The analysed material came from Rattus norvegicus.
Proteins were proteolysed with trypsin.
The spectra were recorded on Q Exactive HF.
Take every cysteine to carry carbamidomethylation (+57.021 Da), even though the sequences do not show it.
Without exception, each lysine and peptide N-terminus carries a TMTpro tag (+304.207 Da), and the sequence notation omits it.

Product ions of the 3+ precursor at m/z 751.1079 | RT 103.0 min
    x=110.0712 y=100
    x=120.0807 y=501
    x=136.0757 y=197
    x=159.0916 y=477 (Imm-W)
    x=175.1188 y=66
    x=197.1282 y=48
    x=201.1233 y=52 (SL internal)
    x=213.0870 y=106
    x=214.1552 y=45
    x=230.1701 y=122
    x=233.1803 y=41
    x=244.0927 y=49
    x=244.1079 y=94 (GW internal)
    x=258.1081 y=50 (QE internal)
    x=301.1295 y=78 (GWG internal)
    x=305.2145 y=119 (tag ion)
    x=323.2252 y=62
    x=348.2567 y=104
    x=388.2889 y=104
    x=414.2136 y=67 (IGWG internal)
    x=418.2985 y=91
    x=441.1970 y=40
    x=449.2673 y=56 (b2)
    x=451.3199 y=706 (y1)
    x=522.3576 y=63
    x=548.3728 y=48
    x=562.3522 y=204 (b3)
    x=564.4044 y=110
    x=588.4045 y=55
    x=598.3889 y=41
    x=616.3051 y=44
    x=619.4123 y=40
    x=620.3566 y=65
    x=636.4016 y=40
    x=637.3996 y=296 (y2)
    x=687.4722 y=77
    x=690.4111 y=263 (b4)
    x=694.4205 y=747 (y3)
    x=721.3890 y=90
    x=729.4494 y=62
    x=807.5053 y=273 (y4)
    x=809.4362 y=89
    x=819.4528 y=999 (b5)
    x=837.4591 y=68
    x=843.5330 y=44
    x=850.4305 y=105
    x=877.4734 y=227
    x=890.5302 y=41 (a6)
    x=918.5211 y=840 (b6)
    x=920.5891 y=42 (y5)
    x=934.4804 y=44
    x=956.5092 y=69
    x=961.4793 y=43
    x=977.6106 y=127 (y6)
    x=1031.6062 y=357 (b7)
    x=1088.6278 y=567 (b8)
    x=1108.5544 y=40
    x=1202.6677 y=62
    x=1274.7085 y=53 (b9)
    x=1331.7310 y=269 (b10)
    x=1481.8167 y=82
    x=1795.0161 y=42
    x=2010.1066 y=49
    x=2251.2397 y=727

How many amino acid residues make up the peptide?
The peptide has 15 residues.

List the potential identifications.
GSLQEVIGWGLIGWK [very strong, 99%]

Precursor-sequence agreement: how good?
The error is -0.1 ppm, given a calculated m/z of 751.1080.

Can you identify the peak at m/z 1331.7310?
That's b10 at m/z 1331.7310, in other words the first 10 residues (GSLQEVIGWG), charge 1+.

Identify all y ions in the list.
y1, y2, y3, y4, y5 and y6.

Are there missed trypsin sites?
No.